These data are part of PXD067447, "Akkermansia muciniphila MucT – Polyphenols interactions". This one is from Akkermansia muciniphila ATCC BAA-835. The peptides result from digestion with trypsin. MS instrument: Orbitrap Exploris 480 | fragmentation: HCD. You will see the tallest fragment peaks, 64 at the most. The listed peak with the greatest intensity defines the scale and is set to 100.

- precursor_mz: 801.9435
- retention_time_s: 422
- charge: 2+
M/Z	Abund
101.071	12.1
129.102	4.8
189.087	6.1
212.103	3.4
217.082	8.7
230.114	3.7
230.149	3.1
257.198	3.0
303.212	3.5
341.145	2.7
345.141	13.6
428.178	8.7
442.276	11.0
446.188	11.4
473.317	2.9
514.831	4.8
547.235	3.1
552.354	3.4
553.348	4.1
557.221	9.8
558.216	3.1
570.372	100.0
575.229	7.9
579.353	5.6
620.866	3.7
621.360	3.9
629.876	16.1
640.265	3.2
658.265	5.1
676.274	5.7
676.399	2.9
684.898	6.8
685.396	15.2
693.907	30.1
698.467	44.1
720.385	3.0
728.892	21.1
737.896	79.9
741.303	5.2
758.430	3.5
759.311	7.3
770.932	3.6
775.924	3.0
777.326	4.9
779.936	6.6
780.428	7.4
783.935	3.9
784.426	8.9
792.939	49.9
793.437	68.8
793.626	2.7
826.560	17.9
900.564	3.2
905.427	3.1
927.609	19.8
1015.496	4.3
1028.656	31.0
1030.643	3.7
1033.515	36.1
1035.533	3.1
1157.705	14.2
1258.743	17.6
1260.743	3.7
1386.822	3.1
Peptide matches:
1. SEQTETTKKPGLRK 0.99
Calculated mass: 1601.8737 Da | Mass error: -0.8 ppm | Backbone bonds with an ion: 12 of 13 | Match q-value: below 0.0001 | Taxon: Akkermansia muciniphila
Peak identities:
101.07  imm(Q)
129.10  y1-H2O
189.09  a2
212.10  int QT-H2O
217.08  b2
230.11  int QT
230.15  int TK
257.20  int KK
303.21  y2
345.14  b3
428.18  b4-H2O
446.19  b4
473.32  y4
514.83  y9++
547.24  a5
553.35  y5-NH3
557.22  b5-H2O
570.37  y5
575.23  b5
579.35  y10++
620.87  y11-H2O++
621.36  y11-NH3++
629.88  y11++
658.27  b6-H2O
676.27  b6
684.90  y12-H2O++
685.40  y12-NH3++
693.91  y12++
698.47  y6
720.39  b13-NH3++
728.89  b13++
758.43  y13++
759.31  b7-H2O
777.33  b7
792.94  prec-H2O++
793.44  prec-NH3++
826.56  y7
905.43  b8
927.61  y8
1015.50  b9-H2O
1028.66  y9
1033.52  b9
1157.71  y10
1258.74  y11
1386.82  y12